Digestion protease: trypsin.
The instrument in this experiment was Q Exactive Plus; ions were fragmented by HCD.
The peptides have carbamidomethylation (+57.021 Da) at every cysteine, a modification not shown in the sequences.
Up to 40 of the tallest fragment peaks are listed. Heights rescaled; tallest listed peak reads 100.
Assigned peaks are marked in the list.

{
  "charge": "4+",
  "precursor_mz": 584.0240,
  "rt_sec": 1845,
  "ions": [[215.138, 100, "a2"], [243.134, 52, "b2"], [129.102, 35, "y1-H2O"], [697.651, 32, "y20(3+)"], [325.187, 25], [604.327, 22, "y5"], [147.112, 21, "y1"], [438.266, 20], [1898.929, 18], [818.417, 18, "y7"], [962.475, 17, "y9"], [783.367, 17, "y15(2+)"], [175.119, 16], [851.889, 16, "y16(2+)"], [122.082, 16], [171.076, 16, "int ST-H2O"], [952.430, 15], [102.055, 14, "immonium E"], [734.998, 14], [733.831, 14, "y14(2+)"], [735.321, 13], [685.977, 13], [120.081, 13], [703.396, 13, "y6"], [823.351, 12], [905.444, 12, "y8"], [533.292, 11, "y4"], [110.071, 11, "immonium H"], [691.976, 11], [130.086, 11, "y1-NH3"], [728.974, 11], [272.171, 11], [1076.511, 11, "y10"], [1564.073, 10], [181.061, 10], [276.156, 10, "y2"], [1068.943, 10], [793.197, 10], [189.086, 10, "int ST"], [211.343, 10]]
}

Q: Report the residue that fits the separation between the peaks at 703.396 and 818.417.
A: The observed gap, 115.021, agrees with the residue mass of aspartate (D), 115.027.

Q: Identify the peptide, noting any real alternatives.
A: LESTAEHVSESSNGSDVAKEEK, probability 99%

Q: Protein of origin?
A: Zeta toxin domain-containing protein (Mp_3g18830, A0AAF6B2B9), residues 596 to 617 (other genes whose proteins hold it: 1).

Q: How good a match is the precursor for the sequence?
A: With a calculated m/z of 584.0239, the error comes to +0.1 ppm.

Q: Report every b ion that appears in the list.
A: b2.

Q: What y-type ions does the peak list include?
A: y1, y2, y4, y5, y6, y7, y8, y9, y10, y14, y15, y16 and y20.